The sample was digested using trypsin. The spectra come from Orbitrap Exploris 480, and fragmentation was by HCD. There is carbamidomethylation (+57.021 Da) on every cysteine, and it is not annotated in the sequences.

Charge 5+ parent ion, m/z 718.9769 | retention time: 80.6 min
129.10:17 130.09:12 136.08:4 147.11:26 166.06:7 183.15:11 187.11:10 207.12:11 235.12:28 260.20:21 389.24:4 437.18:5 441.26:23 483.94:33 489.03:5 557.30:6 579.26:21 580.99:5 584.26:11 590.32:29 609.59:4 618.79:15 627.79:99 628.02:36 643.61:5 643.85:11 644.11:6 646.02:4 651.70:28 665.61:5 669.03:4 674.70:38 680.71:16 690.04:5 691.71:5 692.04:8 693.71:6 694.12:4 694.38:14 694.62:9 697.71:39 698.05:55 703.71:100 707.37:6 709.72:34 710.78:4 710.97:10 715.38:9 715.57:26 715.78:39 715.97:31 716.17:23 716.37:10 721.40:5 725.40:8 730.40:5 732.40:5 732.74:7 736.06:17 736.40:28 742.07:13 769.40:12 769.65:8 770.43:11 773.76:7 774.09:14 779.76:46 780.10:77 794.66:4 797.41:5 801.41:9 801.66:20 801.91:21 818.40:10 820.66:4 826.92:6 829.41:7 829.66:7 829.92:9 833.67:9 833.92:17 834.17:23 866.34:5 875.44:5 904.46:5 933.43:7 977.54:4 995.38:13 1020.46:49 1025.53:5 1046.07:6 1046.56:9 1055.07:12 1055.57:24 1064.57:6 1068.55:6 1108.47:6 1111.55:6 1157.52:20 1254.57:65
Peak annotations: y1-H2O 129.10, y1-NH3 130.09, imm. Y 136.08, y1 147.11, internal PH-CO 207.12, internal PH 235.12, y2 260.20, y3 389.24, internal PHSD 437.18, b7++ 441.26, b12+++ 483.94, b14+++ 557.30, y9++ 579.26, b15+++ 590.32, y10-H2O++ 618.79, y10++ 627.79, b16+++ 628.02, b17+++ 651.70, b18+++ 680.71, b19+++ 709.72, precursor-H2O^5 715.38, precursor-NH3^5 715.57, precursor-NH3^5 13C 715.78, precursor-NH3^5 13C2 715.97, precursor-NH3^5 13C3 716.17, b12++ 725.40, b20+++ 742.07, b21+++ 779.76, b21+++ 13C 780.10, y6 818.40, y7 933.43, y8 1020.46, b19-H2O++ 1055.07, b19-NH3++ 1055.57, y9 1157.52, y10 1254.57
First choice: RPRRSLDSPRLDGYVLASSPIPHSDWNEELK (99%)
Mods: none
Calculated monoisotopic mass: 3589.8390 Da
Mass error: +2.5 ppm
Matched intensity: 56%